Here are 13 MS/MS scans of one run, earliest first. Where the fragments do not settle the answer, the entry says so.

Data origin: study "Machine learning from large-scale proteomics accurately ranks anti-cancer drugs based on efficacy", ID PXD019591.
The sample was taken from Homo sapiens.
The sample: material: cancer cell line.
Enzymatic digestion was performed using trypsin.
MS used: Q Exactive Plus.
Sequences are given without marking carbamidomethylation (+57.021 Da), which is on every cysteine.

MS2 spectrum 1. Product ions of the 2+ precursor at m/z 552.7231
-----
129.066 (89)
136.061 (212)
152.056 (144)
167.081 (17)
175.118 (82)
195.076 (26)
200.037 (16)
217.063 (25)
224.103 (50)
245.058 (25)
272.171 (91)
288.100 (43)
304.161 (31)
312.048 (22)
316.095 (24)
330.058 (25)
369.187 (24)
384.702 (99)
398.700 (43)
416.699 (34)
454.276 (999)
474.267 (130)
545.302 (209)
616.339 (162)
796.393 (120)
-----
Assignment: SSS(+79.97)M(+15.99)AAGLER, moderate, 70%; or SS(+79.97)SM(+15.99)AAGLER, very weak, 15%; or S(+79.97)SSM(+15.99)AAGLER, very weak, 10%
Fragment matches, taking the likeliest candidate: 175.118 y1; 304.161 y2; 416.699 y8-H3PO4++; 474.267 y4; 545.302 y5; 616.339 y6

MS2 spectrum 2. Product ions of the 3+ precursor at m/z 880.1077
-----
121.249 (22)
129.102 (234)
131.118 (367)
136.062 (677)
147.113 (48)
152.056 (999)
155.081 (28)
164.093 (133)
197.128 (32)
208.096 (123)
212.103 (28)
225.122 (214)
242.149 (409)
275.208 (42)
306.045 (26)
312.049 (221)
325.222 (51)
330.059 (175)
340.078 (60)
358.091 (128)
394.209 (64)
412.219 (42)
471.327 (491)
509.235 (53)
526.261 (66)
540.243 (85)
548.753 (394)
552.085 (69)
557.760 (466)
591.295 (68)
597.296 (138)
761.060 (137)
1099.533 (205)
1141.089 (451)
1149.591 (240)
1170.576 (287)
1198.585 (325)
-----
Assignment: LQPGGSLNANTSNTIASTSATT(+79.97)PVKK, very weak, 30%; or LQPGGSLNANTSNTIASTS(+79.97)ATTPVKK, very weak, 15%; or LQPGGSLNANTSNTIASTSAT(+79.97)TPVKK, very weak, 5%; or LQPGGSLNANTSNTIAST(+79.97)SATTPVKK, very weak, 5%
Fragment matches, taking the likeliest candidate: 129.102 y1-H2O; 147.113 y1; 212.103 internal PGG; 225.122 b2-NH3; 242.149 b2; 275.208 y2; 325.222 internal PVK; 412.219 internal PGGSL; 471.327 y4; 526.261 internal PGGSLN; 1099.533 y10; 1170.576 y11

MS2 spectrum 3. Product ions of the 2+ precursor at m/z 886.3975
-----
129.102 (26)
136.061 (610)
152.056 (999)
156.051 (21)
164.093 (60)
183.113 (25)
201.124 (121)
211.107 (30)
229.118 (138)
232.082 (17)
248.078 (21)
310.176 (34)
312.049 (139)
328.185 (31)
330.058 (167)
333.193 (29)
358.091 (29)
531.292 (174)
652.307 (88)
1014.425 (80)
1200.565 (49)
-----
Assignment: EVVQGSSASAASS(+79.97)PTWK, moderate, 65%; or EVVQGSSASAAS(+79.97)SPTWK, very weak, 15%; or EVVQGSSAS(+79.97)AASSPTWK, very weak, 10%
Fragment matches, taking the likeliest candidate: 129.102 y1-H2O; 201.124 a2; 211.107 b2-H2O; 229.118 b2; 310.176 b3-H2O; 328.185 b3; 333.193 y2; 531.292 y4; 1014.425 y9

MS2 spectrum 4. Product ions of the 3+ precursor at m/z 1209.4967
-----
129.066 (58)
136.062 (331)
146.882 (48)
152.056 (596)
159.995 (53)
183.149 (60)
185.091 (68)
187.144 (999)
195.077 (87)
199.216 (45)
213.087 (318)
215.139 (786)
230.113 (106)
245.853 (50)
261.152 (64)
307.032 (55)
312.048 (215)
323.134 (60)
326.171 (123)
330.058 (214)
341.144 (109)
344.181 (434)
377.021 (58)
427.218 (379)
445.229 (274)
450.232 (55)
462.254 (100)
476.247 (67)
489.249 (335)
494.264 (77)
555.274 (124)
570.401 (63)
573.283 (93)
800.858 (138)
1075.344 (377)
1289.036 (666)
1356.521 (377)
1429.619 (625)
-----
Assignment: TLETQPLAPDCCPSDQDPAPAHPS(+79.97)PHAS(+79.97)PMNK, weak, 60%
Fragment matches: 185.091 internal PS; 187.144 a2; 213.087 internal PD; 215.139 b2; 230.113 internal TQ; 261.152 y2; 326.171 b3-H2O; 341.144 internal QDP; 344.181 b3; 427.218 b4-H2O; 445.229 b4; 489.249 y4; 494.264 internal PLAPD; 555.274 b5-H2O; 573.283 b5; 800.858 y15-H3PO4++

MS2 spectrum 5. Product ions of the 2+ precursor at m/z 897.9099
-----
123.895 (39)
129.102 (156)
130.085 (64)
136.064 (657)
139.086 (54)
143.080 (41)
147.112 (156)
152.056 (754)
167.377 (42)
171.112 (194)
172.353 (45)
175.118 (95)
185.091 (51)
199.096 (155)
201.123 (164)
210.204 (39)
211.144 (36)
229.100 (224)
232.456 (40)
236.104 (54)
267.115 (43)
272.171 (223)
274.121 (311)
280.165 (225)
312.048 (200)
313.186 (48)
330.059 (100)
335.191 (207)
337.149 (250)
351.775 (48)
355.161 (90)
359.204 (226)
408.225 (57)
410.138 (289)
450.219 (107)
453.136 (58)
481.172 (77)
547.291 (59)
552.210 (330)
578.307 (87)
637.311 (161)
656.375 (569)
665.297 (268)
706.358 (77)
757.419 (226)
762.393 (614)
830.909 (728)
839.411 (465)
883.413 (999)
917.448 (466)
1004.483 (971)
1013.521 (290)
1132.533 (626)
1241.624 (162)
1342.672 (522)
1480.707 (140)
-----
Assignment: T(+79.97)PSSPLQSCTPSLSPR, weak, 55%; or TPSS(+79.97)PLQSCTPSLSPR, very weak, 35%
Fragment matches, taking the likeliest candidate: 175.118 y1; 272.171 y2; 355.161 b4-H3PO4; 359.204 y3; 450.219 y8-H2O++; 453.136 b4; 656.375 y6; 706.358 y13-H2O++; 757.419 y7; 917.448 y8; 1004.483 y9; 1132.533 y10; 1342.672 y12

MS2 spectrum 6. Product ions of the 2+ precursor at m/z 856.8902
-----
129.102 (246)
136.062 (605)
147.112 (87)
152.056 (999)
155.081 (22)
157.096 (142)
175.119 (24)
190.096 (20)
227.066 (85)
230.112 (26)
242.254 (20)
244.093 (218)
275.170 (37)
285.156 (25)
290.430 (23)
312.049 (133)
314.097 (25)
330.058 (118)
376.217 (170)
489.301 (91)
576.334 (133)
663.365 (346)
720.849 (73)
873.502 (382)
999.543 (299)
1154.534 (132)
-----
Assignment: GVQDSEGS(+79.97)PISSLTQK, strong, 95%
Fragment matches: 129.102 a2; 147.112 y1; 157.096 b2; 230.112 internal TQ; 244.093 internal QD; 275.170 y2; 285.156 b3; 376.217 y3; 489.301 y4; 576.334 y5; 663.365 y6; 873.502 y8; 999.543 y10-H3PO4

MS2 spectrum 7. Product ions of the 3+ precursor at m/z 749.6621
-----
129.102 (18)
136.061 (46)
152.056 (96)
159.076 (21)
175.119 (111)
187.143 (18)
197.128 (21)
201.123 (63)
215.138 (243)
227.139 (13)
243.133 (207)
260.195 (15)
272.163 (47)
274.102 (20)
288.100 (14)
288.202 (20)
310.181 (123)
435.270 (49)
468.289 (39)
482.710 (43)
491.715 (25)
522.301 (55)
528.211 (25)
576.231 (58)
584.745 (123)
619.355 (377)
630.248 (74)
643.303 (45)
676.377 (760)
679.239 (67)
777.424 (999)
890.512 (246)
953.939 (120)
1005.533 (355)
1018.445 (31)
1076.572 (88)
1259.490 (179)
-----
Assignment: IEEDRCS(+79.97)NSADITGPSFIR, moderate, 75%; or IEEDRCSNS(+79.97)ADITGPSFIR, very weak, 25%
Fragment matches, taking the likeliest candidate: 159.076 internal SA; 175.119 y1; 215.138 a2; 243.133 b2; 274.102 internal SAD; 288.202 y2; 310.181 y5++; 435.270 y3; 522.301 y4; 619.355 y5; 630.248 b11-H3PO4++; 643.303 b5; 676.377 y6; 679.239 b11++; 777.424 y7; 890.512 y8; 953.939 y17-H3PO4++; 1005.533 y9; 1076.572 y10; 1259.490 b11-H3PO4

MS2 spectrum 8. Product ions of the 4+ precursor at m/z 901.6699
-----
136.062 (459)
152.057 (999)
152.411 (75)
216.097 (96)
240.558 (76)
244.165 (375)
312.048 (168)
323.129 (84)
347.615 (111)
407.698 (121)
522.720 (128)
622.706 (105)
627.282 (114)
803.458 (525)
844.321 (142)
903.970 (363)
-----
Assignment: DHSSSIGCLSSDAIISS(+79.97)PENTHAANSIVSQTIPK, very weak, 35%; or DHSSSIGCLSS(+79.97)DAIISSPENTHAANSIVSQTIPK, very weak, 10%; or DHSSSIGCLSSDAIIS(+79.97)SPENTHAANSIVSQTIPK, very weak, 10%
Fragment matches, taking the likeliest candidate: 244.165 y2; 522.720 b10++; 844.321 b8; 903.970 y17++

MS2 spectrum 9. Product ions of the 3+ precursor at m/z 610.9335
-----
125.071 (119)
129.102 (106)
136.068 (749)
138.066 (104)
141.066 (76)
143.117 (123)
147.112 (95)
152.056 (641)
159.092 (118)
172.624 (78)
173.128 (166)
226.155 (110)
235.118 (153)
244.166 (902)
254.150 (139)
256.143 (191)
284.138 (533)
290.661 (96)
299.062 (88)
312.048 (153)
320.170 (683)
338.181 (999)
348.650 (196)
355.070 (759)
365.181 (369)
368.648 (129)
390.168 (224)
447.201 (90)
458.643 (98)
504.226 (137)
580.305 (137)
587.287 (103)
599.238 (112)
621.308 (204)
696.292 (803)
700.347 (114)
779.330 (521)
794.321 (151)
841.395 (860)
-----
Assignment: SLHPWYGIT(+79.97)PTSS(+79.97)PK, moderate, 75%; or SLHPWYGIT(+79.97)PTS(+79.97)SPK, very weak, 15%; or SLHPWYGIT(+79.97)PT(+79.97)SSPK, very weak, 5%
Fragment matches, taking the likeliest candidate: 129.102 y1-H2O; 147.112 y1; 159.092 imm(W); 173.128 a2; 226.155 y2-H2O; 235.118 internal HP; 244.166 y2; 256.143 internal PW-CO; 284.138 internal PW; 320.170 b3-H2O; 338.181 b3; 348.650 y6++; 390.168 y7-H3PO4++; 447.201 internal PWY; 599.238 y5; 621.308 b5; 696.292 y6; 779.330 y7-H3PO4; 794.321 b13++; 841.395 b7

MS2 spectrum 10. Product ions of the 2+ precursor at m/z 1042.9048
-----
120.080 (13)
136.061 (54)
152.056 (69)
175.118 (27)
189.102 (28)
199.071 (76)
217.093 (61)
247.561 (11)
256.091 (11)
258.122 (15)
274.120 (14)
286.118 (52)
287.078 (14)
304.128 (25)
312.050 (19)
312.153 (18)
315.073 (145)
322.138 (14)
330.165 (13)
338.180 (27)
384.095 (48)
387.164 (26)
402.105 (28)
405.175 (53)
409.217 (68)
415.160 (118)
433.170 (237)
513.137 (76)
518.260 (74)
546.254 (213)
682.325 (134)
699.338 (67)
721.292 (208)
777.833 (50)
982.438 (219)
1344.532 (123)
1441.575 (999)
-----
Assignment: S(+79.97)FSELPSCDGNESWAYR, strong, 95%; or SFS(+79.97)ELPSCDGNESWAYR, very weak, 5%
Fragment matches, taking the likeliest candidate: 120.080 imm(F); 175.118 y1; 258.122 internal WA; 274.120 internal SW; 287.078 a2; 304.128 b3-H3PO4; 312.153 internal SEL-H2O; 315.073 b2; 330.165 internal SEL; 338.180 y2; 384.095 b3-H2O; 402.105 b3; 409.217 y3; 433.170 b4-H3PO4; 513.137 b4-H2O; 546.254 b5-H3PO4; 682.325 y5; 721.292 y12++; 777.833 y13++; 982.438 y8; 1344.532 y11; 1441.575 y12

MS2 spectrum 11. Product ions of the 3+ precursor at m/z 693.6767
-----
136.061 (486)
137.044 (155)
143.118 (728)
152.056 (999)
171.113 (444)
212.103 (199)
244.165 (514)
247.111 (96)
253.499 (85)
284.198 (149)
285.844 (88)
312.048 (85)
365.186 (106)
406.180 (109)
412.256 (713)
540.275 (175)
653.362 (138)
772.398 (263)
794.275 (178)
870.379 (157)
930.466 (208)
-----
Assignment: GLLPGGTQVLDGTSGFS(+79.97)PAPK, moderate, 80%; or GLLPGGTQVLDGTS(+79.97)GFSPAPK, very weak, 10%
Fragment matches, taking the likeliest candidate: 143.118 a2; 171.113 b2; 212.103 internal PGG; 244.165 y2; 284.198 b3; 412.256 y4; 540.275 internal PGGTQV; 772.398 y8-H3PO4; 870.379 y8; 930.466 y10-H3PO4

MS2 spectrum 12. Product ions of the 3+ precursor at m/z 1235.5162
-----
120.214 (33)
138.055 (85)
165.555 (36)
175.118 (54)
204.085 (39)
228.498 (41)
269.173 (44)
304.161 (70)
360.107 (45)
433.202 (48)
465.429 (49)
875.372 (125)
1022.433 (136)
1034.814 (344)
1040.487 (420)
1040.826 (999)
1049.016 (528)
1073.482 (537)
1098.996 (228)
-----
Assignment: (-17.03)-QYDPPAESQQSES(+79.97)PPRRDSLAS(+79.97)LFPSEEEER, very weak, 20%; or (-17.03)-QYDPPAESQQSES(+79.97)PPRRDS(+79.97)LASLFPSEEEER, very weak, 15%
Fragment matches, taking the likeliest candidate: 175.118 y1; 304.161 y2; 433.202 y3; 875.372 y7; 1022.433 y8; 1040.487 y17-H2O++; 1049.016 y18-H3PO4++

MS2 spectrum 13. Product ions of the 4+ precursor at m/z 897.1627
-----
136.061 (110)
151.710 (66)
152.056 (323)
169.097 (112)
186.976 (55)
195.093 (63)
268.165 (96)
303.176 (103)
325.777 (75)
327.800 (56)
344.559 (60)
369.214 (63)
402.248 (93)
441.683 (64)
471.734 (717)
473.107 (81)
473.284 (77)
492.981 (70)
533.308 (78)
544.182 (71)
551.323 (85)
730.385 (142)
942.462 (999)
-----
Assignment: GPSPLVTMT(+79.97)PAVPAVTPVDEESSDGEPDQEAVQR, very weak, 20%; or GPS(+79.97)PLVTMTPAVPAVTPVDEESSDGEPDQEAVQR, very weak, 20%; or GPSPLVTMTPAVPAVT(+79.97)PVDEESSDGEPDQEAVQR, very weak, 10%
Fragment matches, taking the likeliest candidate: 169.097 internal PA; 268.165 internal PAV; 303.176 y2; 369.214 internal PAVT; 402.248 y3; 471.734 y8++; 473.284 y4; 533.308 b6-H2O; 551.323 b6; 730.385 y6; 942.462 y8